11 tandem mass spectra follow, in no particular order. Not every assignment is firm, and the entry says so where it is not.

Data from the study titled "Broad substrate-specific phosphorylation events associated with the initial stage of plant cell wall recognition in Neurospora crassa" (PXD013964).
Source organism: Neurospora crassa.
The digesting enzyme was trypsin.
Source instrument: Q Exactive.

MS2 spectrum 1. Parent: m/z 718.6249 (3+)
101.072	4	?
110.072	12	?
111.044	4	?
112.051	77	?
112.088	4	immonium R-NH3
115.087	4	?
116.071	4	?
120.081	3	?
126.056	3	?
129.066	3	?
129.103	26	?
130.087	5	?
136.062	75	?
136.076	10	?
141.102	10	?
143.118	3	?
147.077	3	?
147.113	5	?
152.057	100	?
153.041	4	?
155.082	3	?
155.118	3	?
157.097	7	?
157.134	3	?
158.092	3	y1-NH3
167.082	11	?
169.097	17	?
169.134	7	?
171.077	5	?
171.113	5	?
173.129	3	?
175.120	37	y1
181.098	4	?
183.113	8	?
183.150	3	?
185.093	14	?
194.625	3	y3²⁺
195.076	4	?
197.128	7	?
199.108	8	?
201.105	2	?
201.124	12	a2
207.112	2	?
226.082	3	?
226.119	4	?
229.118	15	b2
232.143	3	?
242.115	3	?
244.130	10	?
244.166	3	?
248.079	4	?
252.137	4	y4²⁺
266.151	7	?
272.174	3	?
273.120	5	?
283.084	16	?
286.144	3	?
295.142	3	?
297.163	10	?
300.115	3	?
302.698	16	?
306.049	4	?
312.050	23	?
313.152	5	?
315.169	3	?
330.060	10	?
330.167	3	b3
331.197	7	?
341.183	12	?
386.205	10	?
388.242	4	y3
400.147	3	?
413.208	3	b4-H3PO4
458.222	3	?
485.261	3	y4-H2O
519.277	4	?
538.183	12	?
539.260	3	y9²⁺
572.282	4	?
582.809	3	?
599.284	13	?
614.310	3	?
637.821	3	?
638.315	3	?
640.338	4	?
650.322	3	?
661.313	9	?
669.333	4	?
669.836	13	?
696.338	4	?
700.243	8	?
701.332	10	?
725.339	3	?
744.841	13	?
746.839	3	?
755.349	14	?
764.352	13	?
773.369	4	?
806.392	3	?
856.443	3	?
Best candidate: LDTT[+79.9663]PT[+79.9663]NSSNMTLDDGRR
P(correct): 30%
Runners-up: LDTT[+79.9663]PTNS[+79.9663]SNMTLDDGRR, probability 25%; LDTT[+79.9663]PTNSS[+79.9663]NMTLDDGRR, probability 20%
Positional isomers that this scan does not fully resolve.

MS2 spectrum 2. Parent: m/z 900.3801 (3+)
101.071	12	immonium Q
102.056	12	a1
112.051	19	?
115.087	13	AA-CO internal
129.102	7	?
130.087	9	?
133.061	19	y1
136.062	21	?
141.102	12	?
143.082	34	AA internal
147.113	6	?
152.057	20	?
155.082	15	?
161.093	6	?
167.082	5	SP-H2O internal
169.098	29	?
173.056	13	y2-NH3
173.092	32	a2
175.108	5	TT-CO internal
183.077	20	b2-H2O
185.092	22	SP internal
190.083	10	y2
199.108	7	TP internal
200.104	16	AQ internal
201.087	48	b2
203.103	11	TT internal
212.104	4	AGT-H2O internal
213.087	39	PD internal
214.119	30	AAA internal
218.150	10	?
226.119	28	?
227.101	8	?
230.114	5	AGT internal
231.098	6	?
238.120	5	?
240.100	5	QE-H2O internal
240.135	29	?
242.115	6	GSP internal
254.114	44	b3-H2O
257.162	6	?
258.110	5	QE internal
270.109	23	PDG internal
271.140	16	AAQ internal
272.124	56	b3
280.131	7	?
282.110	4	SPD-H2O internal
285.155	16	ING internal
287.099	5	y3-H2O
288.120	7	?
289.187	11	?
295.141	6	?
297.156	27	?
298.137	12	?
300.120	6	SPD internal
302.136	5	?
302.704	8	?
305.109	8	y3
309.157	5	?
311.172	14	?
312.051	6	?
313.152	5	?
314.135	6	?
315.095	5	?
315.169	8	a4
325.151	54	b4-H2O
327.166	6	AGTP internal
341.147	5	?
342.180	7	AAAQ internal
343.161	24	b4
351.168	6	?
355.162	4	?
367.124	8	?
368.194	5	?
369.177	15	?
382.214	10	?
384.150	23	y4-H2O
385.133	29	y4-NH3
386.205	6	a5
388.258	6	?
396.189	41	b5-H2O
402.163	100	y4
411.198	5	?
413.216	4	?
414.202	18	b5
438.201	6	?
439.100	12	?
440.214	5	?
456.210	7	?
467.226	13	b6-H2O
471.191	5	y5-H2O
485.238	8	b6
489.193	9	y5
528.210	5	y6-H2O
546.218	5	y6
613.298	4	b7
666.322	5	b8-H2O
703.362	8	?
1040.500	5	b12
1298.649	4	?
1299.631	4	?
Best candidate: EAAAAAQAGTPTTSHS[+79.9663]HQEINGSPDGN
P(correct): 25%
Runners-up: EAAAAAQAGTPTTS[+79.9663]HSHQEINGSPDGN, probability 25%; EAAAAAQAGT[+79.9663]PTTSHSHQEINGSPDGN, probability 20%; EAAAAAQAGTPTT[+79.9663]SHSHQEINGSPDGN, probability 15%
Positional isomers that this scan does not fully resolve.

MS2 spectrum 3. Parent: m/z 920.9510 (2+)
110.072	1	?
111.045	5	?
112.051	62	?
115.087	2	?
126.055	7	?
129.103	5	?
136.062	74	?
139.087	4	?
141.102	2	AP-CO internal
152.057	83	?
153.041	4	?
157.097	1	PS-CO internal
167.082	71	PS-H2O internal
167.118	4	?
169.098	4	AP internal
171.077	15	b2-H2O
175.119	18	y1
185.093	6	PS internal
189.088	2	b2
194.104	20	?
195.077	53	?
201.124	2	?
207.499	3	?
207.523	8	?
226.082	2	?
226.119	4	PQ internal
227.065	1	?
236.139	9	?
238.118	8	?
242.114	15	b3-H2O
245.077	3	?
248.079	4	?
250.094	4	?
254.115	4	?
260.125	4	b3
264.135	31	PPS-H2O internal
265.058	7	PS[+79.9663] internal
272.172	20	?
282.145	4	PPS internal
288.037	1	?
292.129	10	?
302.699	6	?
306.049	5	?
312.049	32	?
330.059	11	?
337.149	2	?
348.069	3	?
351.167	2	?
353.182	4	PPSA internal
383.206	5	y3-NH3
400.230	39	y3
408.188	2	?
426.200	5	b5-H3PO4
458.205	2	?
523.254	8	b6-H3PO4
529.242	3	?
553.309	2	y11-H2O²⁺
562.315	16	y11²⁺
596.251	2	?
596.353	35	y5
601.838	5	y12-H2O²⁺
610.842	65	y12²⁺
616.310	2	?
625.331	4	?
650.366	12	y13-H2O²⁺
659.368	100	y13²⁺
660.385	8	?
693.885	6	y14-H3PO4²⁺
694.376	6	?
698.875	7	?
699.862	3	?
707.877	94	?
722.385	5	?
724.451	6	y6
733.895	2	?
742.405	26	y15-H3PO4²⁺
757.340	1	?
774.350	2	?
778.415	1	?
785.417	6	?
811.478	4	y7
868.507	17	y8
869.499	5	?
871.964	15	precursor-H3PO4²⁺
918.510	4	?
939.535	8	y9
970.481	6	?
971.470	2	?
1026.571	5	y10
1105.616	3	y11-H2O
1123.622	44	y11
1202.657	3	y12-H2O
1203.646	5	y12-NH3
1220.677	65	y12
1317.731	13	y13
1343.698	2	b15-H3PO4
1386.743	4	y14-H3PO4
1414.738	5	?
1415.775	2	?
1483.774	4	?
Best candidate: STAPS[+79.9663]PPPSAGSKPVPQR
P(correct): 99%
Runners-up: none found
Elemental formula: C76H126N23O28P; Bond coverage: 13 of 17; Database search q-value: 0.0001; Order taken from the database: S1-T2, P4-S5, P14-V15, P16-Q17

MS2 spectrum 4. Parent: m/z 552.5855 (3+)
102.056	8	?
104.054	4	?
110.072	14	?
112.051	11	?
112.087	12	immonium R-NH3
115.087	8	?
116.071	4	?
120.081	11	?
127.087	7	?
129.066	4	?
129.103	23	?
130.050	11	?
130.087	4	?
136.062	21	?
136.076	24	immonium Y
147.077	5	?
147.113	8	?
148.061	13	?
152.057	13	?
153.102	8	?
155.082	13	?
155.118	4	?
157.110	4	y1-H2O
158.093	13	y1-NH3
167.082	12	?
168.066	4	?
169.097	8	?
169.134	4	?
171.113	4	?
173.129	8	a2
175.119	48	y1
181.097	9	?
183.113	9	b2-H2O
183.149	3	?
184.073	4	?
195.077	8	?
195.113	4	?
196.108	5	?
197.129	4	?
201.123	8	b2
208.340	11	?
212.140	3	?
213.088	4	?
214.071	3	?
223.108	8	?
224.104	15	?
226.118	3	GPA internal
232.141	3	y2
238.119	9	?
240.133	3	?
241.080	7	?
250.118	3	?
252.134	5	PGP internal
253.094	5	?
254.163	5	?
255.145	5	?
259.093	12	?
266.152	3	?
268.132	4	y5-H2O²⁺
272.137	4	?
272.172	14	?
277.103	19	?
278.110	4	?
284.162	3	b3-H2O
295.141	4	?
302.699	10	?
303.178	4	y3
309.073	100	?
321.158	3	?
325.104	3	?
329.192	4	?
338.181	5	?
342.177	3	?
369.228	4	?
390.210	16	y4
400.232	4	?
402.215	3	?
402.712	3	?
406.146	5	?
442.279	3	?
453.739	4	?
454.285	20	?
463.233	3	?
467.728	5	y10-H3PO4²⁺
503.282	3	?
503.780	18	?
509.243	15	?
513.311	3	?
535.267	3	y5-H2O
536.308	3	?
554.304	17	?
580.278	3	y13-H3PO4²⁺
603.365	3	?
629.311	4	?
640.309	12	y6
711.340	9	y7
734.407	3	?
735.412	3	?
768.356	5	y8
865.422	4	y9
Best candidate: ISTPGPAS[+79.9663]PGASYSAGR
P(correct): 98%
Runners-up: none found
Elemental formula: C67H107N20O27P; Bond coverage: 9 of 16; Order taken from the database: I1-S2, T3-S8, S12-Y13

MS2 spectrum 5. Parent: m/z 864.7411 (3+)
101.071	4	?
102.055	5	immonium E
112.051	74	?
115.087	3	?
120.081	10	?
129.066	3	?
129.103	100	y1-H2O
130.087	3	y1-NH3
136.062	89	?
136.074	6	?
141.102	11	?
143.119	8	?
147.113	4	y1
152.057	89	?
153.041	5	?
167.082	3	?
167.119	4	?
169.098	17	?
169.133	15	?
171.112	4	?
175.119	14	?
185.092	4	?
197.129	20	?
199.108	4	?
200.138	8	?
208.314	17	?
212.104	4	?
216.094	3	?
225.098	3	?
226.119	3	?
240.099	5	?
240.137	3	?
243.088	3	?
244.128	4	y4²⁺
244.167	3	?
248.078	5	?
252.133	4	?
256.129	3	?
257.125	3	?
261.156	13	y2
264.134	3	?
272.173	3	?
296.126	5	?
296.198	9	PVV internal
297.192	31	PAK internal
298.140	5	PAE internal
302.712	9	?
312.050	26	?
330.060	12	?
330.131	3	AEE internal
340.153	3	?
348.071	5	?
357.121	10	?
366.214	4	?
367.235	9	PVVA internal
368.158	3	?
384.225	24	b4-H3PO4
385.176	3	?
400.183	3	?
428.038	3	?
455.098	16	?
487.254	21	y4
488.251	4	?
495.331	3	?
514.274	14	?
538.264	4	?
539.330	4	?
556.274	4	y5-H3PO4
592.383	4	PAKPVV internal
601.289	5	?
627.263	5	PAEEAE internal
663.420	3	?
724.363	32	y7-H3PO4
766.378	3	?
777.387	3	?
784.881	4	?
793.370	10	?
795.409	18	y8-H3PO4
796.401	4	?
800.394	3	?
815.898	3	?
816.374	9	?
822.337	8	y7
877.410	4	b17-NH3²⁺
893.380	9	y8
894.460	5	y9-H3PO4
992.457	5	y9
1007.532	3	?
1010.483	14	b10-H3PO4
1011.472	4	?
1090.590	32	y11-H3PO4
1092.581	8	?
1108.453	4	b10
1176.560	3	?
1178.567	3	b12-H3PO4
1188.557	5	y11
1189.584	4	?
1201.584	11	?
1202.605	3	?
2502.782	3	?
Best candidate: KTAT[+79.9663]PAEEAEPAKPVVAPAS[+79.9663]PENK
P(correct): 75%
Runners-up: KT[+79.9663]ATPAEEAEPAKPVVAPAS[+79.9663]PENK, probability 10%
Positional isomers that this scan does not fully resolve.

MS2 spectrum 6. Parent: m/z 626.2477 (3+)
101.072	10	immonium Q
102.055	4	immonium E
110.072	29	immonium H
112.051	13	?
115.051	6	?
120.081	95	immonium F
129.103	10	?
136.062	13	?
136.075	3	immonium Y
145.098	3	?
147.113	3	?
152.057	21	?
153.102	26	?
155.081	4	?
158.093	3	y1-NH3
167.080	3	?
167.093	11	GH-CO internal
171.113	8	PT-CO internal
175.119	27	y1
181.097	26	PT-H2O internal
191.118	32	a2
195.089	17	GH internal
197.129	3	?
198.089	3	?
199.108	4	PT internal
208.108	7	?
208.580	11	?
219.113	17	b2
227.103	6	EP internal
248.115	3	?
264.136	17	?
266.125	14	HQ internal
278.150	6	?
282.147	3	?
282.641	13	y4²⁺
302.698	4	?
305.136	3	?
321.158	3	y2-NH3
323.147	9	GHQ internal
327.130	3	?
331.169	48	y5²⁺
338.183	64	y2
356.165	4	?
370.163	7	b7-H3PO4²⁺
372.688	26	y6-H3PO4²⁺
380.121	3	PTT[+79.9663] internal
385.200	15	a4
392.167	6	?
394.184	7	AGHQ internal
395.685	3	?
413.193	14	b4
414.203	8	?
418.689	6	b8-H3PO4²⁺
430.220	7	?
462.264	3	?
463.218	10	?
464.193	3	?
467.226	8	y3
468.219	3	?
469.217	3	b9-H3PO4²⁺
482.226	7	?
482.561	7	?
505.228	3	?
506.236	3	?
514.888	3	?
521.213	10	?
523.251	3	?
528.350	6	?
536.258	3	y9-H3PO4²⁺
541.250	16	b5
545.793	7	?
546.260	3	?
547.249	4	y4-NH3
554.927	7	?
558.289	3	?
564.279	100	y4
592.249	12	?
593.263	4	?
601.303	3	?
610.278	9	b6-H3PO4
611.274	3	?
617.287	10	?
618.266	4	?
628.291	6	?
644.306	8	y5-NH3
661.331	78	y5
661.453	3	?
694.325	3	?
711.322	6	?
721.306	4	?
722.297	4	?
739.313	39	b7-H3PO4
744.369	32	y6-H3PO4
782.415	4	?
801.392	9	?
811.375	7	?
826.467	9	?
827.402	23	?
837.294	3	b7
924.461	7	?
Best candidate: FAGHQS[+79.9663]EPTT[+79.9663]PPEYR
P(correct): 98%
Runners-up: none found
Elemental formula: C76H111N21O31P2; Bond coverage: 9 of 14; Order taken from the database: F1-A2, G3-H4, S6-E7, P8-T10

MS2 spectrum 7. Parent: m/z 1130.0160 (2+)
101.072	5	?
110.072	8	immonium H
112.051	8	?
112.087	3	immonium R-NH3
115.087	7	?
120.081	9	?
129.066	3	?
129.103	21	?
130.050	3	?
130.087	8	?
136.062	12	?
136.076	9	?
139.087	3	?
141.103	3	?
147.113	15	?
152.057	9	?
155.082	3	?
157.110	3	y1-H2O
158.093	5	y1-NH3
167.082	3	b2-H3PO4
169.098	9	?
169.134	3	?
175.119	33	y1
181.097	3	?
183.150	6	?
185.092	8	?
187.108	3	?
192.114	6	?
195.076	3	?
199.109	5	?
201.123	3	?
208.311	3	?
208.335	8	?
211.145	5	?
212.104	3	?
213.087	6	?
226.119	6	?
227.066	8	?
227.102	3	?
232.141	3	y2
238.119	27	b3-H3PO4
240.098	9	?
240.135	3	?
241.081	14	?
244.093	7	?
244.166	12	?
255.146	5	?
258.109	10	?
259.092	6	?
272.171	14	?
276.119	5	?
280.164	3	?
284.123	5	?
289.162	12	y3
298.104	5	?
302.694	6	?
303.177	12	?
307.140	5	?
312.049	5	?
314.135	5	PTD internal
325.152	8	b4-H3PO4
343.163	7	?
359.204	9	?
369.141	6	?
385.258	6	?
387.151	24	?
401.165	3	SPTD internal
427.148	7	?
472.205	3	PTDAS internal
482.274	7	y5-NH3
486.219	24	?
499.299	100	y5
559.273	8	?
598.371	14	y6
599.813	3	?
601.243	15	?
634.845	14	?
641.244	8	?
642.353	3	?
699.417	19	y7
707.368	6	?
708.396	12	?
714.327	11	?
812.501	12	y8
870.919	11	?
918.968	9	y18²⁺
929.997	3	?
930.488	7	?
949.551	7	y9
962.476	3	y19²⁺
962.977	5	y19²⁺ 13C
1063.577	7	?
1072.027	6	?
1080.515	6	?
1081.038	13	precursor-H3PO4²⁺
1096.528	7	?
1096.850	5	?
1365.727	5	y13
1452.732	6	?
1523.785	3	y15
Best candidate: S[+79.9663]PASPTDASSNTNHLTVPIGGR
P(correct): 65%
Runners-up: SPAS[+79.9663]PTDASSNTNHLTVPIGGR, probability 25%
Positional isomers that this scan does not fully resolve.

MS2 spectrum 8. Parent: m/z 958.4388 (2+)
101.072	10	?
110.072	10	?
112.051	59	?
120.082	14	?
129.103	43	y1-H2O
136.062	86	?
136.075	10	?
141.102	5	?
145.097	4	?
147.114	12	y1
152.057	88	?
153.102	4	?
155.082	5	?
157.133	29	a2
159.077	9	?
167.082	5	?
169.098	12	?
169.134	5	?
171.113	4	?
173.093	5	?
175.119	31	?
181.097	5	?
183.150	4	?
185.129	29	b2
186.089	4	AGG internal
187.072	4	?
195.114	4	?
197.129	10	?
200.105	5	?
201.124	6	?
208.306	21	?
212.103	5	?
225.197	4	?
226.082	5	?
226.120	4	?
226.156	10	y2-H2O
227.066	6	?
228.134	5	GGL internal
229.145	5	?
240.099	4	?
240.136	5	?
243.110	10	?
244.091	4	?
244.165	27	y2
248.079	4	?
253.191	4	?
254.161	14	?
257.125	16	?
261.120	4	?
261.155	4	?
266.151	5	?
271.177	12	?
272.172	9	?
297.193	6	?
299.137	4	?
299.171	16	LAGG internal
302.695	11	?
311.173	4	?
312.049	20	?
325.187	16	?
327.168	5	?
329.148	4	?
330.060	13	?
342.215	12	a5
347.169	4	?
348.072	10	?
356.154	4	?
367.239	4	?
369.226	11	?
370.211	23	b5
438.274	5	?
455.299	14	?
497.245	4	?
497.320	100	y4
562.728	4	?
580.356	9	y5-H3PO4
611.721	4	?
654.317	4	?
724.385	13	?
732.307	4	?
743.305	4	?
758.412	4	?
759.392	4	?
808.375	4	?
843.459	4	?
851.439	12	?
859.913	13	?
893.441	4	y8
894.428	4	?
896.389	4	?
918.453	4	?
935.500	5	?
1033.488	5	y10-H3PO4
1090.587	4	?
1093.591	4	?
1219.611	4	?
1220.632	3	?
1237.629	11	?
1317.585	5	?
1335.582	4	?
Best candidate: ALAGGLGSGTAS[+79.9663]AGST[+79.9663]PRPK
P(correct): 65%
Runners-up: ALAGGLGSGT[+79.9663]ASAGST[+79.9663]PRPK, probability 10%; ALAGGLGSGTASAGS[+79.9663]T[+79.9663]PRPK, probability 10%; ALAGGLGS[+79.9663]GTASAGST[+79.9663]PRPK, probability 5%
Positional isomers that this scan does not fully resolve.

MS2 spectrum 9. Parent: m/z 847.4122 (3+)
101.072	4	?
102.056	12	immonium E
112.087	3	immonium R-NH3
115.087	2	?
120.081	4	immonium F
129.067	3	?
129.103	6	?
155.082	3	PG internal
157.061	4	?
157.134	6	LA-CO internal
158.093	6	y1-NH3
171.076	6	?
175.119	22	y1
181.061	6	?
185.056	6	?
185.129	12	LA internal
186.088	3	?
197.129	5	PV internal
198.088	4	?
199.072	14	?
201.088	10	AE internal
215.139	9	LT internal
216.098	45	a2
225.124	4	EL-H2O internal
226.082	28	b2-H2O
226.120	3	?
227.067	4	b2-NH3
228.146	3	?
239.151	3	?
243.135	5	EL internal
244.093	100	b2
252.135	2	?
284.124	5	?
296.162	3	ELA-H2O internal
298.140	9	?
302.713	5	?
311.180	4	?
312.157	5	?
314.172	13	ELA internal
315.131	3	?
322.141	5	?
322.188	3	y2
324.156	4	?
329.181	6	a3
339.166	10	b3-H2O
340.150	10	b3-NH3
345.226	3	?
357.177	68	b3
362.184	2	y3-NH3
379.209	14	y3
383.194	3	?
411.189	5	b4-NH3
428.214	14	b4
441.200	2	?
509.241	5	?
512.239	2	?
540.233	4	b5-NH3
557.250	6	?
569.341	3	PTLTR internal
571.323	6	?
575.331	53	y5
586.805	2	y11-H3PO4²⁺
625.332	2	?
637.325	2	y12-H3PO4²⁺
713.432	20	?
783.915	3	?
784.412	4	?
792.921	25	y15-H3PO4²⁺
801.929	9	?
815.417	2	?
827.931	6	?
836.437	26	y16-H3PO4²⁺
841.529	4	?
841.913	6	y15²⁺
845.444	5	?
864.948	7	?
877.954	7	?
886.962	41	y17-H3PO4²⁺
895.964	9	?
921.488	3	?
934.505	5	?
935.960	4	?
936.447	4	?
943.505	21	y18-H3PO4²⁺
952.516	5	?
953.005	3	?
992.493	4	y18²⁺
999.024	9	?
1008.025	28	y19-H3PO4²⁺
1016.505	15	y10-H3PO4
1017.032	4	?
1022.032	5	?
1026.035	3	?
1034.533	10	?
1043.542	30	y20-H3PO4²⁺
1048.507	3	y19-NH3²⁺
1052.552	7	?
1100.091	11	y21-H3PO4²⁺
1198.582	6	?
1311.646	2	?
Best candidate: NELAELTSPTLTRPGSMS[+79.9663]PVGFR
P(correct): 85%
Runners-up: NELAELTSPTLTRPGS[+79.9663]MSPVGFR, probability 15%
Positional isomers that this scan does not fully resolve.
Elemental formula: C106H175N30O38PS; Bond coverage: 9 of 22; Order taken from the database: N1-E2, L6-S8, P9-S18, P19-V20

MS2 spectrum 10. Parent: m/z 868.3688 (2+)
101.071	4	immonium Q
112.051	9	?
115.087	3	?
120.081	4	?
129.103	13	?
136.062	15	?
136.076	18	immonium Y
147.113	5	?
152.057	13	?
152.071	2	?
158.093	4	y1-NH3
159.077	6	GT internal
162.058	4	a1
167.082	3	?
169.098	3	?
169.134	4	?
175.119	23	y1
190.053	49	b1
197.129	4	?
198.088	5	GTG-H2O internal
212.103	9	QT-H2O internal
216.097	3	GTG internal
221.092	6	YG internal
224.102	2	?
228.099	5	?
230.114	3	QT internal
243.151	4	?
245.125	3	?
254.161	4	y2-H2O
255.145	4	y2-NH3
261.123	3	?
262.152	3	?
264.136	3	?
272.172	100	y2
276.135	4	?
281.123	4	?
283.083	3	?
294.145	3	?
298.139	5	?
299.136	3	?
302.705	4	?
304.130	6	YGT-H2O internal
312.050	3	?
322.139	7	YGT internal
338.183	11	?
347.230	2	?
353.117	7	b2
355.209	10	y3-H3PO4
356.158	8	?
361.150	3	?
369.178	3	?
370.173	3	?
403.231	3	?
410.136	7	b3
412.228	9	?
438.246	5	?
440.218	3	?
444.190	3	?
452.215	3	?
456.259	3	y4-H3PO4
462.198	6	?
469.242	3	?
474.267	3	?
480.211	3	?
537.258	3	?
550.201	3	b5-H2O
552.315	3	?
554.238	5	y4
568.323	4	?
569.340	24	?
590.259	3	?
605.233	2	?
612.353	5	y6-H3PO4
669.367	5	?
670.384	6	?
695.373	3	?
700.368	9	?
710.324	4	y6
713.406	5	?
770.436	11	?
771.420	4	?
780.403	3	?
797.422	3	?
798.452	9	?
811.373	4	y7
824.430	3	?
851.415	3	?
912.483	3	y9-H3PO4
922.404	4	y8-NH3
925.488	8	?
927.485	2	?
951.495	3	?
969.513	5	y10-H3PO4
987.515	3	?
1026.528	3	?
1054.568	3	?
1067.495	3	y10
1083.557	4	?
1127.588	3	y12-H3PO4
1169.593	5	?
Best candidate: [+42.0106]-M[+15.9949]YGTGTGAQTGVTT[+79.9663]PR
P(correct): 98%
Runners-up: none found
Elemental formula: C68H111N20O29PS; Bond coverage: 9 of 15; Order taken from the database: T4-T6, G7-Q9, G11-V12, T13-T14

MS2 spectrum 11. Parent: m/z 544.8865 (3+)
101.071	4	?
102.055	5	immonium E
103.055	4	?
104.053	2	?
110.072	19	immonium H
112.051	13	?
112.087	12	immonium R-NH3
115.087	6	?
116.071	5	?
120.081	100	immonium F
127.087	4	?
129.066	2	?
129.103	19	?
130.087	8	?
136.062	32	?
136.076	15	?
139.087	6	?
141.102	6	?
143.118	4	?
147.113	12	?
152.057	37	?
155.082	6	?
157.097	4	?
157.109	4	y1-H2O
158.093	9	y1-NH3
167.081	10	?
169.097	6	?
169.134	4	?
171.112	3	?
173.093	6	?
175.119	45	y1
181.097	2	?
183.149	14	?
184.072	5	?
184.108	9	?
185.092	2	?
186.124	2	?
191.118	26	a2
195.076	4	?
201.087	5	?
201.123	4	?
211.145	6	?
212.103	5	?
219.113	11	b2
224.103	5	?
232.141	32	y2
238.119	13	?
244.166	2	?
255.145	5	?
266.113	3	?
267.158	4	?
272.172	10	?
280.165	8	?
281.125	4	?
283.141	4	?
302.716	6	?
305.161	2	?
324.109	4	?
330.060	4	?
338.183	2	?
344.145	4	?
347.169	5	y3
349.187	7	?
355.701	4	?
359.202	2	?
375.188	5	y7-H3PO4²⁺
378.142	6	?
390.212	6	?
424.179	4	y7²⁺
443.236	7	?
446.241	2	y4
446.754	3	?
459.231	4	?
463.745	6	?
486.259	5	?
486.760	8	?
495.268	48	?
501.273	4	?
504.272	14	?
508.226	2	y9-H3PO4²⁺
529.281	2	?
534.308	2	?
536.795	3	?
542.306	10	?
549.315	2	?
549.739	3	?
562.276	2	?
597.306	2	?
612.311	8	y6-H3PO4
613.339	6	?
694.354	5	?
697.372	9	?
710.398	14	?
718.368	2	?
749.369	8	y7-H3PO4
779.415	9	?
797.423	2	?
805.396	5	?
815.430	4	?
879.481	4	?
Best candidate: FAEATS[+79.9663]VHS[+79.9663]PVDGR
P(correct): 85%
Runners-up: FAEAT[+79.9663]SVHS[+79.9663]PVDGR, probability 10%
Positional isomers that this scan does not fully resolve.
Elemental formula: C63H99N19O28P2; Bond coverage: 6 of 13; Order taken from the database: F1-A2, E3-V7, H8-P10